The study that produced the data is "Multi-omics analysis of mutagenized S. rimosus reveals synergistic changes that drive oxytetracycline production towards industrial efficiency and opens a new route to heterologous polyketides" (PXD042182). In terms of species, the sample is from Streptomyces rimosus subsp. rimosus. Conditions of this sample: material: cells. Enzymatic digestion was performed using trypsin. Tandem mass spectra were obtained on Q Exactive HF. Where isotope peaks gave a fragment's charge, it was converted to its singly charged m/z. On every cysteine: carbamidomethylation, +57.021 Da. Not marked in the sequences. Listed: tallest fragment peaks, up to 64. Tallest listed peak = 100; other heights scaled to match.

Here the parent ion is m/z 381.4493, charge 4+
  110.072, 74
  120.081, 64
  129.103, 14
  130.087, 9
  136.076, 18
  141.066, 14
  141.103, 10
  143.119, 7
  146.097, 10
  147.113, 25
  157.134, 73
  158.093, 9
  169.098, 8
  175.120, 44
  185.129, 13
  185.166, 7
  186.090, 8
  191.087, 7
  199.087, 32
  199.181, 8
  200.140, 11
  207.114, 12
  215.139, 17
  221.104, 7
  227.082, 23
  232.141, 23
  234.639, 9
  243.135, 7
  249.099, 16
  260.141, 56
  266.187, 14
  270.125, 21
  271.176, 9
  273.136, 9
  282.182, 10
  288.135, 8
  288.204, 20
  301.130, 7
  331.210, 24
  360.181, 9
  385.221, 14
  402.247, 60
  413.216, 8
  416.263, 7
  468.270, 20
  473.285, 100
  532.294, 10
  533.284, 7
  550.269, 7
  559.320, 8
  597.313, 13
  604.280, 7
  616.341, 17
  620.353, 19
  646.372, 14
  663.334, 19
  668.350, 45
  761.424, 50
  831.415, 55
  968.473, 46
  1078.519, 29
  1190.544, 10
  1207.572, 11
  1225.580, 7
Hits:
#1 AILEQHYAEHVGR [99%]
Modified residues: none
Chemical formula: C67H103N21O20
Theoretical neutral mass: 1521.7688 Da
Error: -0.5 ppm
Intensity explained: 38%
Bond coverage: 10 of 12
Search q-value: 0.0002
Protein: Nucleoside diphosphate kinase (ndkA, A0ABY3Z679)
Protein's organism: Streptomyces rimosus
Observed mass: 1521.768 Da
Peak labels: 110.072 = imm H, 136.076 = imm Y, 157.134 = a2, 158.093 = y1-NH3, 175.120 = y1, 185.129 = b2, 232.141 = y2, 234.639 = y4++, 331.210 = y3, 468.270 = y4, 597.313 = y5, 668.350 = y6, 831.415 = y7, 968.473 = y8, 1078.519 = y9-H2O, 1207.572 = y10-H2O, 1225.580 = y10